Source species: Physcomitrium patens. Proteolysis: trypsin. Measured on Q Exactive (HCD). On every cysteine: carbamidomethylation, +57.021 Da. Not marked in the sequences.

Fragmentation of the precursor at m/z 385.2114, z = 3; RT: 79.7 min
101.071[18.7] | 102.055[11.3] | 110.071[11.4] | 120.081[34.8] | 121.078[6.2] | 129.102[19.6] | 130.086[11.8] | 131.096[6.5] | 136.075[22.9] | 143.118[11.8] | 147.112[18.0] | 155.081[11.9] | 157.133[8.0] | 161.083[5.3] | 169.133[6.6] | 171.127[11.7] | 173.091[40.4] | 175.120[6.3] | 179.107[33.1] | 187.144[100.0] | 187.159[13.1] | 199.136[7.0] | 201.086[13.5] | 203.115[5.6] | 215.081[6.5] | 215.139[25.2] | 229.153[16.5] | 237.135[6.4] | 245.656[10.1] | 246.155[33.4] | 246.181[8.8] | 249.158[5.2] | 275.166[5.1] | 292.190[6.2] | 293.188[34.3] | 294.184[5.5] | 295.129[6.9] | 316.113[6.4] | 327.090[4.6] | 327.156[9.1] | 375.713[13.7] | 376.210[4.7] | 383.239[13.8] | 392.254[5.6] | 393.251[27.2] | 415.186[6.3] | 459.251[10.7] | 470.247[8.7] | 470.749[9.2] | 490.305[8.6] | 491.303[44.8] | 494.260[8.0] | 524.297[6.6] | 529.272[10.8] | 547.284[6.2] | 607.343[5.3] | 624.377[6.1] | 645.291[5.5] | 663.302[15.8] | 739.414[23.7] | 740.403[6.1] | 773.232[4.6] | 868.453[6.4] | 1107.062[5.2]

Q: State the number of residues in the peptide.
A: 10 residues.

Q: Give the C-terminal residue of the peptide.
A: Lysine, K.

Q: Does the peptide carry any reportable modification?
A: The answer is no.

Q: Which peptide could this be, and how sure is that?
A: TLAEDLQHVK (99%)

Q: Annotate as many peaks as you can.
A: 101.07 imm. Q, 102.06 imm. E, 110.07 imm. H, 129.10 y1-H2O, 130.09 y1-NH3, 147.11 y1, 187.14 a2, 215.14 b2, 229.15 y2-NH3, 246.18 y2, 316.11 AED internal, 383.24 y3, 470.25 y8++, 470.75 y8++ isotope, 624.38 y5, 739.41 y6, 868.45 y7

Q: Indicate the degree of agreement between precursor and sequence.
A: Calculation gives m/z 385.2119, hence an error of -1.3 ppm.

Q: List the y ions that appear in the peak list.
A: y1, y2, y3, y5, y6, y7 and y8.

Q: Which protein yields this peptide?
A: Serpin domain-containing protein (PHYPA_014885, A0A2K1JUA8), residues 310 to 319 (not unique: other genes encoding it, 1).

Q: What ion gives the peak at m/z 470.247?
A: For m/z 470.247, the assignment is y8++: the last 8 residues (AEDLQHVK), charge 2+.